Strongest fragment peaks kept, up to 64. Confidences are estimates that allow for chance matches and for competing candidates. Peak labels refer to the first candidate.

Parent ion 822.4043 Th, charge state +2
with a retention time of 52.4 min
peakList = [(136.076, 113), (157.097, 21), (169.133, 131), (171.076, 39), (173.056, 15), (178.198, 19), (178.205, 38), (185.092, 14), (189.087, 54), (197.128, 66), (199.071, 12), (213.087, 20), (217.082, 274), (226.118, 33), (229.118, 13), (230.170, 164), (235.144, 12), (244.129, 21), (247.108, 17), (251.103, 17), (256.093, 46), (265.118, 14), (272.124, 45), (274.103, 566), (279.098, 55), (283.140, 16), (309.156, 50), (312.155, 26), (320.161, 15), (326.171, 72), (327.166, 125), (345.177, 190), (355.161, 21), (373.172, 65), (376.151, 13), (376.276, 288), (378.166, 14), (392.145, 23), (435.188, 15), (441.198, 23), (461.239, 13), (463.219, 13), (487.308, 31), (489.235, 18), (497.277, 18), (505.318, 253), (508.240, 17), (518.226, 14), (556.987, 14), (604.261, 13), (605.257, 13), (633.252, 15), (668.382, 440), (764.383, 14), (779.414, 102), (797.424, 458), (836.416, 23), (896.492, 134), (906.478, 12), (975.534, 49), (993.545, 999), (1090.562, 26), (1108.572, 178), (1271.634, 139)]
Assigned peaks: 136.08 Y immonium | 157.10 internal-GV | 169.13 internal-PV-CO | 173.06 internal-DG | 185.09 internal-DP-CO | 189.09 a2+ | 197.13 internal-PV | 199.07 b2-H2O+ | 213.09 internal-DP | 217.08 b2+ | 229.12 internal-VE | 230.17 whole tag | 251.10 internal-YD-CO | 256.09 b3-H2O+ | 272.12 internal-DGV | 274.10 b3+ | 279.10 internal-YD | 312.16 internal-DPV | 320.16 internal-GVY | 326.17 internal-PVE | 345.18 a4+ | 355.16 b4-H2O+ | 373.17 b4+ | 376.15 internal-YDP | 376.28 y1+ | 378.17 internal-VYD | 435.19 internal-DGVY | 441.20 internal-DPVE | 487.31 y2-H2O+ | 489.24 internal-PVEY | 497.28 y6++ | 505.32 y2+ | 518.23 b5-H2O+ | 633.25 b6-H2O+ | 668.38 y3+ | 779.41 y4-H2O+ | 797.42 y4+ | 896.49 y5+ | 975.53 y6-H2O+ | 993.55 y6+ | 1090.56 y7-H2O+ | 1108.57 y7+ | 1271.63 y8+
Proposed sequence: TDGVYDPVEYEK[+229.1629]
Assignment confidence: secure, 99%
Formula: C71[13C]4H111N14[15N]O26
Precursor mass error: +0.7 ppm
Share of listed intensity explained: 91%
Cleavages seen: 10 of 11
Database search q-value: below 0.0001
Protein match: Alpha-aminoadipic semialdehyde synthase, mitochondrial (Aass, Q99K67)
Protein positions: 275-286
Stretches of unproven order: T1-D2

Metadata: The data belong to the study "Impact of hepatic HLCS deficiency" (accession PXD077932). The material is from Mus musculus. Recorded for this sample: run type: fraction series; material: liver; genotype: Hlcs floxed; time: 24 h fasted; tmt mix: eGFP-injected control and iCre-injected Hlcs liver knockout; fraction: 14. Enzyme: trypsin. How were the spectra acquired? On Orbitrap Fusion Lumos, using HCD.